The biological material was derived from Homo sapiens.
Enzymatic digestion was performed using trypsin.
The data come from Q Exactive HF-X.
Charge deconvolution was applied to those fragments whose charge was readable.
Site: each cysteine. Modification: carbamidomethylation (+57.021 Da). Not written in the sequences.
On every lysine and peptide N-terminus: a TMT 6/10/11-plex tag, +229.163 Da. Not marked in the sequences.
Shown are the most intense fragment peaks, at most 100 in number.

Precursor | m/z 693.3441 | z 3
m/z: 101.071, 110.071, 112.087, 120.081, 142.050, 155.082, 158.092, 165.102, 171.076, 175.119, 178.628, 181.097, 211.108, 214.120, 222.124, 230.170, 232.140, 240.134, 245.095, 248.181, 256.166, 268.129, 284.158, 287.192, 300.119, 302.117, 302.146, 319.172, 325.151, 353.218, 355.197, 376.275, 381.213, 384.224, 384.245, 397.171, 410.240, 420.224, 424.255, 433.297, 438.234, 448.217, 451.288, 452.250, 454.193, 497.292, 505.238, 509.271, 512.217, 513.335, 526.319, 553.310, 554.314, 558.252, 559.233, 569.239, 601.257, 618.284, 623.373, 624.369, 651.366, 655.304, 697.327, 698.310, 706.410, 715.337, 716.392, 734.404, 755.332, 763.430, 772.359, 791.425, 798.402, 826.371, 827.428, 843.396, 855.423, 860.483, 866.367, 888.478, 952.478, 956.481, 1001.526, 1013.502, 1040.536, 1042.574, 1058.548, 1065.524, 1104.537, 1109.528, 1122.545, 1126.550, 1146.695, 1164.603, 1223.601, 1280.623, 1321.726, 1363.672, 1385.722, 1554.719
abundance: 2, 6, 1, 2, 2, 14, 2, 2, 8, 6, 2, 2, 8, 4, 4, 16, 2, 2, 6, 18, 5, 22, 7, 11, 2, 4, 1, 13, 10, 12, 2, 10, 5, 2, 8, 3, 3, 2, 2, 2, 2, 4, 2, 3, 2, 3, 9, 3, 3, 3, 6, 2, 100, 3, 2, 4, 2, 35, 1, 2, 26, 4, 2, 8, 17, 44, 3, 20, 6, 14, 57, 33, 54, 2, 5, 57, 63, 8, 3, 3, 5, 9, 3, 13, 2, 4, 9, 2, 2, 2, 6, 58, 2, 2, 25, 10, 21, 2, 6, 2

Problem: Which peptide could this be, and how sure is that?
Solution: GPP[Oxidation]GPM[Oxidation]GPP[Oxidation]GLAGPP[Oxidation]GESGR
Estimated probability: 0.85

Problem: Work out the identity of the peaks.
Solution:
- 112.087: immonium R-NH3
- 155.082: internal GP
- 158.092: y1-NH3
- 171.076: internal P[Oxidation]G
- 175.119: y1
- 211.108: internal PP[Oxidation]
- 230.170: tag ion
- 232.140: y2
- 245.095: internal PM[Oxidation]
- 268.129: internal PP[Oxidation]G
- 284.158: internal P[Oxidation]GL
- 287.192: b1
- 300.119: internal P[Oxidation]GE
- 302.117: internal GPM[Oxidation]
- 302.146: y3-NH3
- 319.172: y3
- 325.151: internal GPP[Oxidation]G
- 355.197: internal P[Oxidation]GLA
- 381.213: internal PP[Oxidation]GL
- 384.245: b2
- 397.171: internal PP[Oxidation]GE
- 448.217: y4
- 452.250: internal PP[Oxidation]GLA
- 497.292: b3
- 505.238: y5
- 509.271: internal PP[Oxidation]GLAG
- 512.217: internal PP[Oxidation]GPM[Oxidation]
- 526.319: a4
- 554.314: b4
- 569.239: internal PP[Oxidation]GPM[Oxidation]G
- 601.257: y6-NH3
- 618.284: y6
- 623.373: a5
- 651.366: b5
- 697.327: y7-H2O
- 698.310: y7-NH3
- 715.337: y7
- 734.404: b6-CH4SO
- 755.332: y8-NH3
- 772.359: y8
- 791.425: b7-CH4SO
- 798.402: b6
- 826.371: y9-NH3
- 827.428: a7
- 843.396: y9
- 855.423: b7
- 888.478: b8-CH4SO
- 952.478: b8
- 956.481: y10
- 1001.526: b9-CH4SO
- 1013.502: y11
- 1058.548: b10-CH4SO
- 1065.524: b9
- 1104.537: b10-H2O
- 1109.528: y12-NH3
- 1122.545: b10
- 1126.550: y12
- 1223.601: y13
- 1280.623: y14

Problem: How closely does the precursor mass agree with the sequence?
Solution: With a calculated m/z of 693.3440, the error comes to +0.2 ppm.

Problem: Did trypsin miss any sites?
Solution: Missed cleavages: none.